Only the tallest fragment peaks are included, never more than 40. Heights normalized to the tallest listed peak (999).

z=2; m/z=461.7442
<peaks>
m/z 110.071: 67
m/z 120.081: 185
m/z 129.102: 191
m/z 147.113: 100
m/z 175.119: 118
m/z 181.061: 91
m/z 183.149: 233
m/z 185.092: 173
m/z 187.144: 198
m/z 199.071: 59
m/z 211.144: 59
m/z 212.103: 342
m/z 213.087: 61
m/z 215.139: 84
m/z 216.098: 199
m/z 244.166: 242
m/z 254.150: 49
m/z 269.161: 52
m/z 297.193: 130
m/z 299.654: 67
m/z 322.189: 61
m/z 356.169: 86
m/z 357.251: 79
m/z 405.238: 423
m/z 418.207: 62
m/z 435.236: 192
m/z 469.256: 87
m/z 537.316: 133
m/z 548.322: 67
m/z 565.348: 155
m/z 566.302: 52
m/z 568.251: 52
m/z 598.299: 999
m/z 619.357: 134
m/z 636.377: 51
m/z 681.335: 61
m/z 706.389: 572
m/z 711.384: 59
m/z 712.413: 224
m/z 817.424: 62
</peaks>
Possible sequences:
1. GGPLPYYR (prob. 0.40)
2. anything else (prob. 0.60)
Precursor neutral mass: 921.474 Da
Ions assigned: y1 at 175.119, y4 at 598.299, y4 2+ at 299.654, y5 at 711.384, b3 at 212.103

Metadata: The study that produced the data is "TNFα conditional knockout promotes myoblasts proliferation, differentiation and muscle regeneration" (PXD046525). Species sampled: Mus musculus. Conditions of this sample: material: primary myoblasts; genotype: floxed control (Tnf flox); time: 2 days differentiation; extract: cytoplasmic protein fraction. Cleaved with trypsin. Spectra were recorded on Orbitrap Exploris 480 using HCD fragmentation.